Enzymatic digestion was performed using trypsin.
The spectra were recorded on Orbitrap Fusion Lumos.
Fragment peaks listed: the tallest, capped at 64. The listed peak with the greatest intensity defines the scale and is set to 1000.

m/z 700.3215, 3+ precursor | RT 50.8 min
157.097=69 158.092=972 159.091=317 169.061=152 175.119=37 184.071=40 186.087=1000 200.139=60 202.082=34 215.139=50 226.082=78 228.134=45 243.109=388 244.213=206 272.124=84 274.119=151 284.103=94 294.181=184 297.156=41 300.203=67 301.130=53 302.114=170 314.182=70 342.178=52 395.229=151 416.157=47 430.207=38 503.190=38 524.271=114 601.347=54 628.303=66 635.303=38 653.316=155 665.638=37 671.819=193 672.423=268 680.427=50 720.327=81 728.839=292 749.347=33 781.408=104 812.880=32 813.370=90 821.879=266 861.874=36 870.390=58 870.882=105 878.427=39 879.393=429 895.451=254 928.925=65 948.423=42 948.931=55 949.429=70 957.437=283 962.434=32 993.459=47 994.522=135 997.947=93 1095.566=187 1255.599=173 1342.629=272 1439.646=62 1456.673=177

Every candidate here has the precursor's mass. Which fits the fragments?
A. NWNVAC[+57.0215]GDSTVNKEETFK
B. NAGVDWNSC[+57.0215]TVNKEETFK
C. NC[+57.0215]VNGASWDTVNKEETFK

B. How many b and y ions match? 9 for A, 21 for B and 8 for C.

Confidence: 99%
Matched peaks:
- 294.18: y2
- 395.23: y3
- 524.27: y4
- 653.32: y5
- 781.41: y6
- 895.45: y7
- 994.52: y8
- 1095.57: y9
- 1255.60: y10
- 628.30: y10^2
- 1342.63: y11
- 671.82: y11^2
- 1456.67: y12
- 728.84: y12^2
- 821.88: y13^2
- 879.39: y14^2
- 928.93: y15^2
- 957.44: y16^2
- 186.09: b2
- 243.11: b3
- 342.18: b4
- 635.30: y5-H2O
- 878.43: y7-NH3
- 1439.65: y12-NH3
- 720.33: y12-NH3^2
- 812.88: y13-H2O^2
- 813.37: y13-NH3^2
- 870.39: y14-H2O^2
- 870.88: y14-NH3^2
- 948.42: y16-H2O^2
- 948.93: y16-NH3^2
- 169.06: b2-NH3
- 226.08: b3-NH3
- 158.09: a2
- 314.18: a4
- 157.10: internal GV
- 184.07: internal NS-H2O
- 202.08: internal NS
- 228.13: internal AGV
- 272.12: internal GVD
- 274.12: internal DW-CO
- 301.13: internal WN
- 302.11: internal DW
- 416.16: internal DWN
- 503.19: internal DWNS
- 159.09: imm. W
- 949.43: y16-NH3^2 iso1